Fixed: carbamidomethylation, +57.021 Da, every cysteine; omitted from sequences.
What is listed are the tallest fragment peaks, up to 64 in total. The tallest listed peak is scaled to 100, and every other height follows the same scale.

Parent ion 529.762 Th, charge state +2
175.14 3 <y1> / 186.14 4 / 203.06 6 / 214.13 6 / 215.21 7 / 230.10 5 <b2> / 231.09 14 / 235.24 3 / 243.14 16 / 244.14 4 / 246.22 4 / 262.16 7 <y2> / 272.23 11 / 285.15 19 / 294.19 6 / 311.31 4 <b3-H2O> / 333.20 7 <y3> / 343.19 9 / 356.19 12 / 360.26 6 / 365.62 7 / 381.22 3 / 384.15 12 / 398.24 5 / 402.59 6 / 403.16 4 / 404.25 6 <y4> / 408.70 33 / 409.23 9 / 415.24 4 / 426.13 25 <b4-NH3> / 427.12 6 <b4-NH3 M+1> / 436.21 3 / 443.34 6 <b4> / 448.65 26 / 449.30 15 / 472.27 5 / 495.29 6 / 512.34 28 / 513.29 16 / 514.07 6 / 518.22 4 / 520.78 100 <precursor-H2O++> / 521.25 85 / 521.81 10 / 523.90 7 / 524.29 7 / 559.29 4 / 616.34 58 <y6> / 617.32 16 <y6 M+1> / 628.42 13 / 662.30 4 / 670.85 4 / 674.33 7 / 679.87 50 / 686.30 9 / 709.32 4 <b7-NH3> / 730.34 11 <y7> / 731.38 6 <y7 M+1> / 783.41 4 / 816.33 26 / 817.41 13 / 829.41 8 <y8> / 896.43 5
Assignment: QTVNPDAASR
Chance of being right: 0.99
Calculated mass: 1057.5152 Da; Intensity explained: 33%; Bond coverage: 7 of 9; Protein match: Importin N-terminal domain-containing protein (AB1Y20_005401, A0AB34J412); Residues: 16-25; Order not shown by the fragments: Q1-T2, P5-D6

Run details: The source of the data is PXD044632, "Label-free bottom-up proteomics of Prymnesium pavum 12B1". This sample is of Prymnesium parvum origin. Sample details: strain: 12B1; material: lyophilized cell pellet; extract: tryptic peptides (urea/SDS lysate). Proteins were subjected to digestion with trypsin. The instrument in this experiment was Orbitrap Fusion; ions were fragmented by CID. The fragment scans are low resolution (about ±0.5 m/z).